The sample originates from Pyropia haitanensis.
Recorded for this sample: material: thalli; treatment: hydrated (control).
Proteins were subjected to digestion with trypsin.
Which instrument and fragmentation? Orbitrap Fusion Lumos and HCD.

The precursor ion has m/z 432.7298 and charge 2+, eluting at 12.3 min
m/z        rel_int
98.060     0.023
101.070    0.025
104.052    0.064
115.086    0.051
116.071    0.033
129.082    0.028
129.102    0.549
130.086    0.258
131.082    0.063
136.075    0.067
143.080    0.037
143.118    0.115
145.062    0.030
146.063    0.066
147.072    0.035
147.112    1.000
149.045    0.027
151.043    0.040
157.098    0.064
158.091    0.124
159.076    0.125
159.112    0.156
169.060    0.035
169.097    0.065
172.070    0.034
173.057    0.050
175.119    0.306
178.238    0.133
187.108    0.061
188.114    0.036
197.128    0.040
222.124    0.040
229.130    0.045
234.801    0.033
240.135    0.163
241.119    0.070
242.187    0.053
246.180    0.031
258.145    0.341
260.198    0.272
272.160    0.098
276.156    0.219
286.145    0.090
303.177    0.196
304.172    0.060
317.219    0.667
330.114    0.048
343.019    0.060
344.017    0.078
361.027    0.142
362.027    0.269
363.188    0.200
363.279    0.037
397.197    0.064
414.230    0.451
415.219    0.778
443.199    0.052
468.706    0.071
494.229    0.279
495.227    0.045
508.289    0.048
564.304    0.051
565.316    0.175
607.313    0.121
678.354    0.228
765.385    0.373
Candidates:
1. VSAIMSEK [99%]
Formula: C36H65N9O13S | Calculated monoisotopic mass: 863.4423 Da | Share of listed intensity explained: 43% | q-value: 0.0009
Annotated peaks: y1 (147.11) | y1-H2O (129.10) | y7 (765.39) | b3 (258.15) | y4 (494.23) | y1-NH3 (130.09) | y6 (678.35) | y2 (276.16) | y3 (363.19) | b3-H2O (240.14) | a2 (159.11) | y5 (607.31) | internal SAI (272.16) | b2-H2O (169.10) | immonium M (104.05) | b2 (187.11)